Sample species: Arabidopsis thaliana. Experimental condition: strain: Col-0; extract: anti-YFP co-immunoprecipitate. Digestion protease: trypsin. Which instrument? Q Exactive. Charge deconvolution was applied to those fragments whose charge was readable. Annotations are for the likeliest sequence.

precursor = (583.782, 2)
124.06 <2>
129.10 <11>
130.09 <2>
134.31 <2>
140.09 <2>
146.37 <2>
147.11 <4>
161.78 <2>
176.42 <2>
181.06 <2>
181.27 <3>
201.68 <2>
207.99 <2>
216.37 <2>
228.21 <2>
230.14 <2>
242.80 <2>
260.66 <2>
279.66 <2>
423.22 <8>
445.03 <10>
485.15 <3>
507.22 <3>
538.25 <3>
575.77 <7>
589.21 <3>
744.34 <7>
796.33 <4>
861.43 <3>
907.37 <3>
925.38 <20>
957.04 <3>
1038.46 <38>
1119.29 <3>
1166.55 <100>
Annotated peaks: 1166.55 -> parent | 1038.46 -> y8 | 925.38 -> y7 | 129.10 -> y1-H2O | 423.22 -> y3 | 744.34 -> b6 | 147.11 -> y1 | 796.33 -> y6 | 907.37 -> y7-H2O | 538.25 -> y4 | 130.09 -> y1-NH3
What it could be:
1) KLEEEDFEK (very high, 99%)
Modified residues: none
Formula: C51H79N11O20
Theoretical neutral mass: 1165.5503 Da
Share of listed intensity explained: 75%
Cleavages seen: 6 of 8
Measured neutral mass: 1165.549 Da
Residues whose order the peaks leave open: F7-E8